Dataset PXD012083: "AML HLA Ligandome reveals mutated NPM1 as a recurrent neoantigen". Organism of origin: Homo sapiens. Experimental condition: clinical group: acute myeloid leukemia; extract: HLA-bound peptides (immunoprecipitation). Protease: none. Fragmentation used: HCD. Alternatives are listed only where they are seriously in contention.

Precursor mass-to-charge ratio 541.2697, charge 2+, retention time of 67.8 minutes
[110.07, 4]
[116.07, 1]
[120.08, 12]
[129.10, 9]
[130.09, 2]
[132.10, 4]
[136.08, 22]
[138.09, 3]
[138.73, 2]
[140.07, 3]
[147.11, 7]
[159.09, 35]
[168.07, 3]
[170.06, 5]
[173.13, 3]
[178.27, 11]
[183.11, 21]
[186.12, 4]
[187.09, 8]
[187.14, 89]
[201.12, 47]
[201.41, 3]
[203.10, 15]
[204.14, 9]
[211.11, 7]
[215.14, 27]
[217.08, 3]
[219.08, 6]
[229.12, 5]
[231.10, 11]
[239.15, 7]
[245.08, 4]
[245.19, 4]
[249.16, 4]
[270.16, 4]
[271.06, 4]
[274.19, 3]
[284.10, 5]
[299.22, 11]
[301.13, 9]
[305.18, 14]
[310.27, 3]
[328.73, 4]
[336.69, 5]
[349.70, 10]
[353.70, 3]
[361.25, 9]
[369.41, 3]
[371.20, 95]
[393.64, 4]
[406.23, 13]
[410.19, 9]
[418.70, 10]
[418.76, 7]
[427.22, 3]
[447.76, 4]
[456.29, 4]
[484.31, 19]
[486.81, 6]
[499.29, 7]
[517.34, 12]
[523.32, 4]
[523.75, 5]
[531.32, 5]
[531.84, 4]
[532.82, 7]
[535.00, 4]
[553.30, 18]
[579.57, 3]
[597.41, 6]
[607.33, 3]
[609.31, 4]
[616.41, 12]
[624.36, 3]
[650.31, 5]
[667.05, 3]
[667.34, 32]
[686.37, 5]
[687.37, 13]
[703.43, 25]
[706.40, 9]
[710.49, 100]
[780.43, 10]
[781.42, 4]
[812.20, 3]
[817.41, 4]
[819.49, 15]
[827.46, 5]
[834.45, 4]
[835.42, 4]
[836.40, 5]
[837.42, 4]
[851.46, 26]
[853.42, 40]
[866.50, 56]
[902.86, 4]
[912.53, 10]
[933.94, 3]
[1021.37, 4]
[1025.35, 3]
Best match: EVWNFTTGK [very high, 99%]
Modifications: none; Precursor mass error: +0.8 ppm; Matched intensity: 24%; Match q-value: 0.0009; Protein match: WD40 repeat-containing protein SMU1 (SMU1, Q2TAY7); Position in protein: 239-247; Protein's organism: Homo sapiens; Precursor neutral mass: 1080.525 Da
Matched peaks: 147.11 is y1; 204.14 is y2; 305.18 is y3; 406.23 is y4; 553.30 is y5; 667.34 is y6; 853.42 is y7; 229.12 is b2; 129.10 is y1-H2O; 130.09 is y1-NH3; 186.12 is y2-H2O; 650.31 is y6-NH3; 835.42 is y7-H2O; 836.40 is y7-NH3; 418.70 is y7-NH3^2; 211.11 is b2-H2O; 201.12 is a2; 120.08 is imm. F; 159.09 is imm. W